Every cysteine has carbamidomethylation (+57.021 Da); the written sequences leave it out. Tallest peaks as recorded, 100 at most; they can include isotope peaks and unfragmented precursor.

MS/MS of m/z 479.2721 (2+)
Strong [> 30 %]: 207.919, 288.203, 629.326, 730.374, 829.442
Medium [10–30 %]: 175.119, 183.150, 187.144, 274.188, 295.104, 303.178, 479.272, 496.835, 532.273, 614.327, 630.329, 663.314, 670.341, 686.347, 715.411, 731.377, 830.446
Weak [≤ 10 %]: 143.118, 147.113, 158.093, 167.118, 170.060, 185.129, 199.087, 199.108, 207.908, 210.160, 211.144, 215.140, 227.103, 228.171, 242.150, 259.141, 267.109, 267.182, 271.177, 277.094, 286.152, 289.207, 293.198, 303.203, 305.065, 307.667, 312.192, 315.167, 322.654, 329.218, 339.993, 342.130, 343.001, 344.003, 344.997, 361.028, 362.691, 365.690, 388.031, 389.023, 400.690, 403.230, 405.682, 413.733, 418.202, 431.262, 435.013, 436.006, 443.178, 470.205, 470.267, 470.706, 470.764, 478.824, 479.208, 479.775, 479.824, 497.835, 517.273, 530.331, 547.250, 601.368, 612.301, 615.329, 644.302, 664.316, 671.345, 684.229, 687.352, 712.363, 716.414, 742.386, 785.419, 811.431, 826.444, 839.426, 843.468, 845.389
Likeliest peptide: KVTPEDLR
Confidence: 99%
Could also be: none
Mods: none; Theoretical neutral mass: 956.5291 Da; Mass error: +0.6 ppm; Matched intensity: 53%; Cleavages seen: 7 of 7; Protein match: Interleukin-1 receptor accessory protein (Il1rap, Q61730); Species: Mus musculus
Fragment annotation: 158.093 -> y1-NH3 | 175.119 -> y1 | 199.108 -> internal TP | 210.160 -> b2-H2O | 211.144 -> b2-NH3 | 227.103 -> internal PE | 228.171 -> b2 | 271.177 -> y2-NH3 | 288.203 -> y2 | 289.207 -> y2 isotope | 312.192 -> b3-NH3 | 315.167 -> y5++ | 329.218 -> b3 | 342.130 -> internal PED | 365.690 -> y6++ | 403.230 -> y3 | 443.178 -> internal TPED | 470.267 -> prec-H2O++ | 470.764 -> prec-H2O++ isotope | 479.272 -> prec++ | 479.775 -> prec++ isotope | 532.273 -> y4 | 612.301 -> y5-NH3 | 629.326 -> y5 | 630.329 -> y5 isotope | 670.341 -> b6 | 671.345 -> b6 isotope | 712.363 -> y6-H2O | 730.374 -> y6 | 731.377 -> y6 isotope | 811.431 -> y7-H2O | 829.442 -> y7 | 830.446 -> y7 isotope

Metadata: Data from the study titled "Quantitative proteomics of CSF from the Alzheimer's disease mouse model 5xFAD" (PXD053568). The sample material stems from Mus musculus. Sample conditions: material: cerebrospinal fluid. The protease here was trypsin. Instrument: Q Exactive HF; fragmentation: HCD.